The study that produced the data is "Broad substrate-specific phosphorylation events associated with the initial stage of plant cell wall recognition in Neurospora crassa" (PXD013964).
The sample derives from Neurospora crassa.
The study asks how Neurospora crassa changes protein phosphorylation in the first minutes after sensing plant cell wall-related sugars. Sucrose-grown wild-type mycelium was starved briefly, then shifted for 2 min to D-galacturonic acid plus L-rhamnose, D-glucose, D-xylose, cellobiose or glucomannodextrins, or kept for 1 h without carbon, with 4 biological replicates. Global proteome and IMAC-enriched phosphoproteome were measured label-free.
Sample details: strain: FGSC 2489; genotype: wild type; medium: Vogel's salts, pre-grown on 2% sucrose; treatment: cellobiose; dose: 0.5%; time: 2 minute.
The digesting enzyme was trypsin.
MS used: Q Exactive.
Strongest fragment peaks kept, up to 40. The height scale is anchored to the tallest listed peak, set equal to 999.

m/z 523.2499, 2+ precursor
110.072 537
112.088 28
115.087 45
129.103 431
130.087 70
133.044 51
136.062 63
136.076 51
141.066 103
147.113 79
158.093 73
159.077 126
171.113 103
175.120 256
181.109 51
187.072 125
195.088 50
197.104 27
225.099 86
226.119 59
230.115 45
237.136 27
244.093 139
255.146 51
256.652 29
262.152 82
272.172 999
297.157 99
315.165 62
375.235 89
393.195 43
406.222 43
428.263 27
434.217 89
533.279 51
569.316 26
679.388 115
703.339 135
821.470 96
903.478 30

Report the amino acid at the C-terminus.
Arginine, R.

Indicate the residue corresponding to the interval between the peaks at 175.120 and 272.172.
Peak-to-peak difference 97.052; matches proline (P), residue mass 97.053.

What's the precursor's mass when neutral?
It comes to 1044.485 Da, via (m/z − 1.00728) × 2.

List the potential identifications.
GEGVTQSDPR (99%)

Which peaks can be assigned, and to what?
175.120 y1, 272.172 y2, 703.339 y6, 187.072 b2, 244.093 b3, 158.093 y1-NH3, 255.146 y2-NH3, 393.195 y7-NH3²⁺, 159.077 a2, 230.115 int. TQ, 112.088 imm. R-NH3